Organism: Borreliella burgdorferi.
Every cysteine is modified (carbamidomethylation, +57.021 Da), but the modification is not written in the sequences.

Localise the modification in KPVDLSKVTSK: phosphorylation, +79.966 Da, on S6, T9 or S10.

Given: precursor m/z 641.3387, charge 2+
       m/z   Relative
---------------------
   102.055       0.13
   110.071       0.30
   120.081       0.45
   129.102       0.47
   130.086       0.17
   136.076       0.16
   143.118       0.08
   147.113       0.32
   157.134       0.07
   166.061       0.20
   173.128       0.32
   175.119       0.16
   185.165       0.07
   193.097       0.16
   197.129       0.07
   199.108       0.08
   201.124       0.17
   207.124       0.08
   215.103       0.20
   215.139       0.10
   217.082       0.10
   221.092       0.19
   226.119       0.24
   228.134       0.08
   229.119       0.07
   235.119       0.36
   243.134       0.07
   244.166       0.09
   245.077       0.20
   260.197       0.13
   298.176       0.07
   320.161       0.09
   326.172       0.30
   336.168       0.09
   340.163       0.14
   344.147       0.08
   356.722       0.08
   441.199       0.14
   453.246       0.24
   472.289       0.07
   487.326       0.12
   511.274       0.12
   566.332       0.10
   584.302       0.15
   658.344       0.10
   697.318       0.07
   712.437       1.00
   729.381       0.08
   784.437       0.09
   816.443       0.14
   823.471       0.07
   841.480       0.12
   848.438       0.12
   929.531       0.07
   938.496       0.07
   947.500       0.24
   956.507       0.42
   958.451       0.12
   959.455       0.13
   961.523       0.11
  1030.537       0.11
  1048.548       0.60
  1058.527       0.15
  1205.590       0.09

b7+ at 848.438 and b8+ at 947.500 can be explained by S6 but not by T9. Checked against b7+ at 848.438, b8+ at 947.500 and b9+ at 1048.548: S6 fits, no fit for S10. S6 is the modified position, so the peptide reads KPVDLS(ph)KVTSK.

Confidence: 90%
Lower-ranked matches: KPVDLSKVTS(ph)K - 5%
Matched peaks under the best match: 1048.55 (b9+) | 129.10 (y1-H2O+) | 147.11 (y1+) | 947.50 (b8+) | 130.09 (y1-NH3+) | 848.44 (b7+) | 1030.54 (b9-H2O+)